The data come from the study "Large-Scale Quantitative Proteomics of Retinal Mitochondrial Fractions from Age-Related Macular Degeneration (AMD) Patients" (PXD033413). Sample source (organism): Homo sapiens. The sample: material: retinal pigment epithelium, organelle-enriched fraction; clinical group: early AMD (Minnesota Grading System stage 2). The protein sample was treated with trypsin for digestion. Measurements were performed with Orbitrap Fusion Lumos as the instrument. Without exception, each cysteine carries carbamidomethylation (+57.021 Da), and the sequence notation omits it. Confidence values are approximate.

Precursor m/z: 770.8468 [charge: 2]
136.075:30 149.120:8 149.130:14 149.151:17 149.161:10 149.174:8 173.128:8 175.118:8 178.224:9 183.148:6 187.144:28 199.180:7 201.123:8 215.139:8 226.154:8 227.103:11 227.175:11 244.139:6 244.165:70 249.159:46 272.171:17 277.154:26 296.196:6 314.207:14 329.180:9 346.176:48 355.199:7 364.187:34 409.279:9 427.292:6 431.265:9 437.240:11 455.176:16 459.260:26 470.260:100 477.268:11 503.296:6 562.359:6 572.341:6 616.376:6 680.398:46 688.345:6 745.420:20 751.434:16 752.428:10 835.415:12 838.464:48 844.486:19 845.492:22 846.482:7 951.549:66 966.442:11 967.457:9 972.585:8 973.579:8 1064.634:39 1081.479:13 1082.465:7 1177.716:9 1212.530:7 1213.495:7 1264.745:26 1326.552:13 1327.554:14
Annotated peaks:
175.118  y1 +R
272.171  y2 +P
688.345  y5 +TWE
835.415  y6 +F
966.442  y7 +M
1081.479  y8 +D
1212.530  y9 +M
1326.552  y10 +N
215.139  b2 +TL
329.180  b3 +N
187.144  a2
1327.554  y10 isotope
Top hit: TLNMDMFTWEPR
Confidence: 90%
Other candidates: none
Calculated monoisotopic mass: 1539.6850 Da
Mass error: -3.9 ppm
Explained intensity: 13%
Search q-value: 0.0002
Protein match: EGF-like repeat and discoidin I-like domain-containing protein 3 (EDIL3, O43854)
Taxon: Homo sapiens
Precursor neutral mass: 1539.679 Da